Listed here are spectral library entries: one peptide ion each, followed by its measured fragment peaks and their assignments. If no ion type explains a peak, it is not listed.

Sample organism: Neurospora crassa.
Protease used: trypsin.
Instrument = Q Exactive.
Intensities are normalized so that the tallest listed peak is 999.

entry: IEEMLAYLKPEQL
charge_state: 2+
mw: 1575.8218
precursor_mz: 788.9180
x: [102.055, 104.053, 136.076, 185.128, 215.139, 217.136, 227.102, 233.094, 235.107, 242.149, 242.186, 243.134, 245.132, 259.092, 260.160, 261.091, 316.169, 348.191, 355.160, 372.121, 372.176, 374.174, 390.133, 445.209, 461.273, 468.243, 469.231, 486.256, 503.216, 596.339, 614.351, 727.433, 890.496, 961.535]
intensity: [63, 78, 178, 83, 506, 74, 192, 72, 181, 241, 217, 999, 120, 228, 226, 148, 100, 362, 323, 109, 635, 94, 213, 63, 72, 61, 93, 721, 136, 81, 406, 140, 151, 161]
label: ["imm(E)", "imm(M)", "imm(Y)", "int. LA", "a2", "int. ML-CO", "int. PE", "int. EM-CO", "int. AY", "y2-H2O", "int. LK", "b2", "int. ML", "int. EE", "y2", "int. EM", "int. MLA", "int. LAY", "int. PEQ", "int. EEM-H2O", "b3", "int. EML", "int. EEM", "int. EMLA", "int. LAYL", "y4-H2O", "y4-NH3", "y4", "b4", "y5-H2O", "y5", "y6", "y7", "y8"]
Probability: 99%

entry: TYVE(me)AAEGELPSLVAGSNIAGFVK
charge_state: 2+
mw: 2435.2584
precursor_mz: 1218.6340
x: [120.081, 129.102, 130.086, 136.075, 147.113, 171.112, 237.123, 243.134, 265.119, 286.139, 314.171, 329.143, 364.186, 450.270, 507.247, 521.307, 560.270, 578.278, 631.307, 634.393, 649.319, 892.493, 963.525, 1062.579, 1359.762, 1472.838]
intensity: [180, 278, 171, 269, 309, 219, 314, 249, 639, 233, 100, 105, 381, 383, 94, 365, 202, 204, 189, 155, 148, 429, 475, 225, 999, 98]
label: ["imm(F)", "y1-H2O", "y1-NH3", "imm(Y)", "y1", "int. VA", "a2", "int. VE(me)", "b2", "int. E(me)AA", "int. VE(me)A", "int. AAEG", "b3", "y4", "b4", "y5", "b5-H2O", "b5", "b6-H2O", "y6", "b6", "y9", "y10", "y11", "y14", "y15"]
Probability: 90%